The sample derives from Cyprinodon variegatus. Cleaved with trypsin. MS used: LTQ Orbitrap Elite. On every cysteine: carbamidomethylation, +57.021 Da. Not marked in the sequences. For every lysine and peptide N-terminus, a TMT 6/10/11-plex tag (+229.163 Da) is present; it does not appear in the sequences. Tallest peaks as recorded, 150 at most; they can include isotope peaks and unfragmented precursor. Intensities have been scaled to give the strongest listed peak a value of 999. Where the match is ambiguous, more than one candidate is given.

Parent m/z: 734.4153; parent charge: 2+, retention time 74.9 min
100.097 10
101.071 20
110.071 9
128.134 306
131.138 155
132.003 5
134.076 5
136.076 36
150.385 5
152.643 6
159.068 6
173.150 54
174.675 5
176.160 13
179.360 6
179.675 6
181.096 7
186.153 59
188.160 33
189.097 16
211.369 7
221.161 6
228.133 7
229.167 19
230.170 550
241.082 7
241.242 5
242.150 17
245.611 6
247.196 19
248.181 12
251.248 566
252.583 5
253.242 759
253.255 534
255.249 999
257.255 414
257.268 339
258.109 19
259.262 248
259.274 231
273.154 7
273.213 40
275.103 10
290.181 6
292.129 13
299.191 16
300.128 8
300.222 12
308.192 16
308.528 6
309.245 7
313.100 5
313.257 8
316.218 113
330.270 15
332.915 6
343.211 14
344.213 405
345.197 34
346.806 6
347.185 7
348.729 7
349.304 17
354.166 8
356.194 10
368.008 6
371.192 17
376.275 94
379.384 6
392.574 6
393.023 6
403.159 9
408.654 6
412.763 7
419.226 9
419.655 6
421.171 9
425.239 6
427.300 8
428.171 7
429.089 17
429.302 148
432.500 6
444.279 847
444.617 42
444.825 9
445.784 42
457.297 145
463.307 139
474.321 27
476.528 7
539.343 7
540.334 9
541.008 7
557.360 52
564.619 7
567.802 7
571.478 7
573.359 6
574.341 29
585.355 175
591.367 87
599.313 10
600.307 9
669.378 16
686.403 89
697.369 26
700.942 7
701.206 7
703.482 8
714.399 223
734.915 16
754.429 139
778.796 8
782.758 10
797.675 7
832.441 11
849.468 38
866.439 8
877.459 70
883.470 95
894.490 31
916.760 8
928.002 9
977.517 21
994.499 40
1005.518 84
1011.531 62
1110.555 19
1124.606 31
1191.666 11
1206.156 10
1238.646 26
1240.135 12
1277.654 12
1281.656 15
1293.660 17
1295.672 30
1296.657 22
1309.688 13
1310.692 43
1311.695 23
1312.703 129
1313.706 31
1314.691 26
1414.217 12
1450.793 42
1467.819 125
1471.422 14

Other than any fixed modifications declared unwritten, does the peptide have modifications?
No, nothing to report.

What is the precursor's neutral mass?
Neutral mass = 2 × (m/z − 1.00728) = 1466.816 Da.

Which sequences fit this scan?
NLQEYQSK, probability 99%

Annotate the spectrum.
y1+ = 376.275, y2+ = 463.307, y3+ = 591.367, y4+ = 754.429, y5+ = 883.470, y6+ = 1011.531, y7+ = 1124.606, b1+ = 344.213, b2+ = 457.297, b3+ = 585.355, b4+ = 714.399, b5+ = 877.459, b6+ = 1005.518, y3-H2O+ = 573.359, y3-NH3+ = 574.341, y5-NH3+ = 866.439, y6-NH3+ = 994.499, b4-NH3+ = 697.369, a1+ = 316.218, a2+ = 429.302, a3+ = 557.360, a4+ = 686.403, a5+ = 849.468, prec+ = 1467.819, internal LQE = 371.192, internal QEY-H2O = 403.159, internal QEY = 421.171, imm(Q) = 101.071, imm(Y) = 136.076, cleaved tag = 230.170, reporter = 128.134, reporter = 131.138

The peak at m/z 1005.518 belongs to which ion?
m/z 1005.518 is identified as b6+, representing the first 6 residues (NLQEYQ), charge 1+.